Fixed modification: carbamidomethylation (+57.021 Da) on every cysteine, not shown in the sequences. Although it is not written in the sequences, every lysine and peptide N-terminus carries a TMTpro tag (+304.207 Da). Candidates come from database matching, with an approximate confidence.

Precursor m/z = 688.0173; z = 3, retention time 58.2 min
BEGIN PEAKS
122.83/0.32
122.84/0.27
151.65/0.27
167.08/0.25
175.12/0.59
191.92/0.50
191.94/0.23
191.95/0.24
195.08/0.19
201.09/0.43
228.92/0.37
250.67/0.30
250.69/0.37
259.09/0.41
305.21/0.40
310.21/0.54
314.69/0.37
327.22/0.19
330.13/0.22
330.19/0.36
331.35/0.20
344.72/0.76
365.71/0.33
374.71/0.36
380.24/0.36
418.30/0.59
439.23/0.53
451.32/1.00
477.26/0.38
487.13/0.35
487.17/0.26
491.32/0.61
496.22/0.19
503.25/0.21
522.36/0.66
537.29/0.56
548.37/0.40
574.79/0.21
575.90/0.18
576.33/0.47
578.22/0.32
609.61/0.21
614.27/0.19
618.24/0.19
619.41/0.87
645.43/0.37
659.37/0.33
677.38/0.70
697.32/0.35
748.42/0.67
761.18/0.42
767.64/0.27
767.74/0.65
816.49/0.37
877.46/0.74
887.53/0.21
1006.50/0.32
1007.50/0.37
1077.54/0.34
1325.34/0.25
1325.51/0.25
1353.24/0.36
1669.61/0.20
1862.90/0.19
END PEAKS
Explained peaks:
451.32	y1 +K
522.36	y2 +A
619.41	y3 +P
310.21	y3(2+)
477.26	b2 +GD
576.33	b3 +V
677.38	b4 +T
748.42	b5 +A
877.46	b6 +E
1006.50	b7 +E
1077.54	b8 +A
344.72	y4-H3PO4(2+)
380.24	y5-H3PO4(2+)
816.49	y6-H3PO4
887.53	y7-H3PO4
659.37	b4-H2O
330.13	internal AEE
305.21	tag ion
1007.50	b7+i
Likeliest peptide: GDVTAEEAAGAS[Phospho]PAK
Match probability: 99%
Other candidates: none found
PTMs: phosphorylation on S12 | Molecular formula: C72[13C]14H143N18[15N]4O33P | Calculated mass: 2061.0277 Da | Precursor error: +1.2 ppm | Bonds covered: 10 of 14 | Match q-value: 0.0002 | Source protein: MARCKS-related protein (Marcksl1, P28667) | Position in protein: 11-25 | Taxon: Mus musculus | Precursor neutral mass: 2061.030 Da | Residues the ladder does not order: G1-D2, A9-S12

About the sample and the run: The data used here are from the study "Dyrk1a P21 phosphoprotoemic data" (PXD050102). Source species: Mus musculus. Sample conditions: material: whole brain; time: postnatal day 21; extract: phosphopeptide immunoaffinity enrichment. Peptides were produced with trypsin as the protease. Instrument: Orbitrap Fusion (fragmentation by HCD).